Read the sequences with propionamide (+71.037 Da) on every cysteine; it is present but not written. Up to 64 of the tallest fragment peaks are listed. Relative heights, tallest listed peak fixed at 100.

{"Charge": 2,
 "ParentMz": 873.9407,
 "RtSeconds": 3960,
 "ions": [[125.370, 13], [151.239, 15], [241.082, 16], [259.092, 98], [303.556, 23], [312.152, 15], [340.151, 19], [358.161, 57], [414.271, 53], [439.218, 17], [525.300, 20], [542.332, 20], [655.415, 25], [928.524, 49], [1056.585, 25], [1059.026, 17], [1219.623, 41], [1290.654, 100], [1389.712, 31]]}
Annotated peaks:
- y4, 414.271
- y5, 542.332
- y6, 655.415
- y8, 928.524
- y9, 1056.585
- y10, 1219.623
- y11, 1290.654
- y12, 1389.712
- b2, 259.092
- b3, 358.161
- y5-NH3, 525.300
- b2-H2O, 241.082
- b3-H2O, 340.151
- b4-H2O, 439.218
Match: EEVVAM(diox)QSWLQGPLK
Conf.: highly likely, 90%
PTMs: dioxidation on M6; Formula: C77H123N19O25S; Error: +0.6 ppm; Measured neutral mass: 1745.867 Da

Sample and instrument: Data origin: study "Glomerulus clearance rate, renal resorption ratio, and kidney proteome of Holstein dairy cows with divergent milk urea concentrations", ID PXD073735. The sample material stems from Bos taurus. Experimental condition: strain: German Holstein; material: kidney cortex and medulla; medium: total mixed ration, 15% crude protein. The proteins were cleaved with trypsin. Instrument used: Q Exactive HF.